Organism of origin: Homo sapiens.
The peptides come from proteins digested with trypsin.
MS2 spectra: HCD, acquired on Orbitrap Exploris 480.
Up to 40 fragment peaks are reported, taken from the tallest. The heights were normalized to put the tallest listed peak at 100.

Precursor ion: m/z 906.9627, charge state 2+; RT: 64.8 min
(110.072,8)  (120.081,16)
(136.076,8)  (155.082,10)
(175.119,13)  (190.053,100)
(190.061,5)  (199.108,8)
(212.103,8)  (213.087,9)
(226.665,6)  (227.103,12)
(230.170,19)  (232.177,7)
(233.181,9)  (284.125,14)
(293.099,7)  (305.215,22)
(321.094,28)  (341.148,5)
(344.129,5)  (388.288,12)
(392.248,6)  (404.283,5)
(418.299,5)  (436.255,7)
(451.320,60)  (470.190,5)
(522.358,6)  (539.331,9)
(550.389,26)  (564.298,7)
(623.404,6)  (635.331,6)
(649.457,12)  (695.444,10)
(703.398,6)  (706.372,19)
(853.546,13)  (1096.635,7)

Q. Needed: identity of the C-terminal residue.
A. Residue: lysine (K).

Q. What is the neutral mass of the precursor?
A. The value is 1811.911 Da, the product of (m/z − 1.00728) and 2.

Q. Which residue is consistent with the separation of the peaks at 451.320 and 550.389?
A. The match is valine (V): gap 99.069, residue mass 99.068.

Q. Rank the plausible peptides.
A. (ac)-M(ox)MLGPEGGEGFVVK(tmtpro)
Match confidence: fairly high

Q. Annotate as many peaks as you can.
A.
190.05 → b1
451.32 → y1
321.09 → b2
550.39 → y2
305.22 → intact tag
120.08 → immonium F
284.13 → int(GPE)
853.55 → y5
649.46 → y3
227.10 → int(PE)
155.08 → int(GP)
199.11 → int(PE-CO)
293.10 → a2
1096.64 → y8
470.19 → int(PEGGE)
341.15 → int(GPEG)

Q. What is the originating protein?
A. Heterogeneous nuclear ribonucleoprotein F (HNRNPF, P52597), residues 1 to 14.